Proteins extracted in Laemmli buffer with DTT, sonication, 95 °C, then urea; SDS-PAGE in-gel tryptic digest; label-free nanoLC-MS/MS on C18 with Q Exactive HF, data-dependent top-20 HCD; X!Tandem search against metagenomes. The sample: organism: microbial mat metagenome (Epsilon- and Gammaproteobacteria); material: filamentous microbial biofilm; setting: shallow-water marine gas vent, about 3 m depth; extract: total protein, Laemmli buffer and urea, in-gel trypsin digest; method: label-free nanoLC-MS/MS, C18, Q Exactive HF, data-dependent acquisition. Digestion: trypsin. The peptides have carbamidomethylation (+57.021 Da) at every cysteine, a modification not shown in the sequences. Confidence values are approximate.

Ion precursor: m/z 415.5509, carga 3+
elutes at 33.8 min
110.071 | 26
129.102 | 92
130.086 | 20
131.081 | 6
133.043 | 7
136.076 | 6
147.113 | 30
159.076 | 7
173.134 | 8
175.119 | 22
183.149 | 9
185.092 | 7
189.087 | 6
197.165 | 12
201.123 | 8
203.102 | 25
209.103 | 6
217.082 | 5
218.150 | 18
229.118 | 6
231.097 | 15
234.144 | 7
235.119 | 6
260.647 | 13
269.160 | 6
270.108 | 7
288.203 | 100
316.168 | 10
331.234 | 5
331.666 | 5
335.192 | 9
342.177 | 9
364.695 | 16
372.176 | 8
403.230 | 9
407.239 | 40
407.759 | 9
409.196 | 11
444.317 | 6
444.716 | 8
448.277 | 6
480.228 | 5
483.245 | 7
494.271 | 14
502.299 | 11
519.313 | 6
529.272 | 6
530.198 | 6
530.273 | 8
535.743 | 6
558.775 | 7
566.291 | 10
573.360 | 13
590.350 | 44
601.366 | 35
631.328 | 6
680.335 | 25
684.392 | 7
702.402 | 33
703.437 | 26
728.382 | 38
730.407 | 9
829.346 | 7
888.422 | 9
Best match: KVEAHNYDIR
Conf.: very high
Modified residues: none
Theoretical neutral mass: 1243.6309 Da
Precursor mass error: -0.1 ppm
Backbone bonds with an ion: 8 of 9
Neutral mass: 1243.631 Da
Order taken from the database: V2-E3
Identified fragments: 110.071 imm(H); 136.076 imm(Y); 175.119 y1; 288.203 y2; 331.666 b6-NH3²⁺; 403.230 y3; 409.196 y6²⁺; 444.716 y7²⁺; 530.198 int HNYD; 558.775 y9²⁺; 566.291 y4; 680.335 y5